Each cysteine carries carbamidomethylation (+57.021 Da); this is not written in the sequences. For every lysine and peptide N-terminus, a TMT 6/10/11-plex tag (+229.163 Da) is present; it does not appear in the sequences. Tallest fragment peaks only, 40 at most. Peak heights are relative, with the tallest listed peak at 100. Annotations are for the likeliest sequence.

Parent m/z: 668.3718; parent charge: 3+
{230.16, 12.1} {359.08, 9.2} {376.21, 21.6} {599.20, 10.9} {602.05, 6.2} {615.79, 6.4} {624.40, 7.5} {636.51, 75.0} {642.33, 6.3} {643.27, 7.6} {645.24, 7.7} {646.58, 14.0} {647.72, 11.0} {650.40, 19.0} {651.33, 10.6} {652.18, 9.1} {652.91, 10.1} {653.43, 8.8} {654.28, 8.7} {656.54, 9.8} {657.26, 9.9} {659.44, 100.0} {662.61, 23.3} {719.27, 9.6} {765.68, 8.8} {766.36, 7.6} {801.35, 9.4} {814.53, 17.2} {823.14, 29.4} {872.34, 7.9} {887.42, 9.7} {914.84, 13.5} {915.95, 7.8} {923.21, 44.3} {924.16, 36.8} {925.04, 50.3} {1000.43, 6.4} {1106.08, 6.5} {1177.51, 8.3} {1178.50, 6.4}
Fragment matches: 376.21 is y1 +K | 602.05 is y9 2+ | 765.68 is y13 2+ | 823.14 is y14 2+ +N | 359.08 is b1 +E | 643.27 is b4 +NGL | 801.35 is b6 +SA | 872.34 is b7 +A | 1000.43 is b8 +Q | 814.53 is b14 2+ | 642.33 is y3-H2O | 662.61 is p-H2O 3+
Proposed peptides: {"ENGLSAAQQGSAQRK": "99%"}
Modifications: only the fixed ones
Chemical formula: C77[13C]8H145N25[15N]2O28
Precursor mass error: -1.3 ppm
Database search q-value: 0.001
Taxon: Mus musculus
Order taken from the database: G3-L4, S5-A6, Q9-R14

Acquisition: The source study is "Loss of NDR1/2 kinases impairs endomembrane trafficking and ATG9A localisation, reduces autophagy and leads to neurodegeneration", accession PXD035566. The sample under study is from Mus musculus. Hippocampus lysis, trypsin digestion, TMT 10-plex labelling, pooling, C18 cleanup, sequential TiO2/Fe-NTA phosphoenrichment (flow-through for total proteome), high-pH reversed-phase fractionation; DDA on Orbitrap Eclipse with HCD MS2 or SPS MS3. Sample conditions: strain: C57BL/6J background; material: hippocampus; time: postnatal day 20; extract: total proteome (phospho-enrichment flow-through), high-pH reversed-phase fraction; tmt mix: 5 control and 5 Ndr1/2 double knockout hippocampi; fraction: high-pH fraction 4. Enzyme used for proteolysis: trypsin. MS/MS on Orbitrap Eclipse, fragmentation by CID. Fragment m/z values are accurate only to about 0.5.